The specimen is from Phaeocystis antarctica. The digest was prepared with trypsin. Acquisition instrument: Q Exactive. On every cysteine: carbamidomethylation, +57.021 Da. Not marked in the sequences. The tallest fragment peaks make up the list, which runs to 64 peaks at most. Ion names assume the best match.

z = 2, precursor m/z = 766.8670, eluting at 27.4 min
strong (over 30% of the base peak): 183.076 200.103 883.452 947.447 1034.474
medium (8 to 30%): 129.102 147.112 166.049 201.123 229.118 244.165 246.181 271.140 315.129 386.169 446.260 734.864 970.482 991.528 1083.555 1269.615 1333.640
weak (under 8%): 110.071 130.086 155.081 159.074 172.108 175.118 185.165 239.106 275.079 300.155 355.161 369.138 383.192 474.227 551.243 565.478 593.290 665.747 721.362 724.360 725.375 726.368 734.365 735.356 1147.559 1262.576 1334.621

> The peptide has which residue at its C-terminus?
K (lysine).

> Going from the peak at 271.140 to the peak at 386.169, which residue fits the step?
The distance between the peaks is 115.029, which fits the residue mass of aspartate (D), 115.027.

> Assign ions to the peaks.
y1 +K: 147.112
y2 +V: 246.181
y4 +AE: 446.260
y5 +M[Oxidation]: 593.290
y6 +Q: 721.362
y8 +PE: 947.447
y8++: 474.227
y9 +S: 1034.474
y10 +I: 1147.559
y11 +D: 1262.576
y12 +A: 1333.640
b2 +AQ: 200.103
b3 +A: 271.140
b4 +D: 386.169
y1-H2O: 129.102
y1-NH3: 130.086
y8-CH4SO: 883.452
y9-CH4SO: 970.482
b2-NH3: 183.076
b4-NH3: 369.138
a2: 172.108
p-CH4SO++: 734.864
int(IS): 201.123
int(DI): 229.118
int(ADI): 300.155
int(QAD): 315.129
int(PEQ): 355.161

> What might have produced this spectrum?
  AQADISPEQM[Oxidation]AEVK (secure, 99%)

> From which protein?
Calmodulin (PANT1444_LOCUS21147, A0A7S0I5E3), residues 911 to 924.

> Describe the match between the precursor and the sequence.
The mass error is +0.4 ppm, as the calculated m/z is 766.8667.

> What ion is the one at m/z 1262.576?
Peak m/z 1262.576 -> y11: the last 11 residues (DISPEQMAEVK), charge 1+.

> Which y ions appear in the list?
y1, y2, y4, y5, y6, y8, y9, y10, y11 and y12.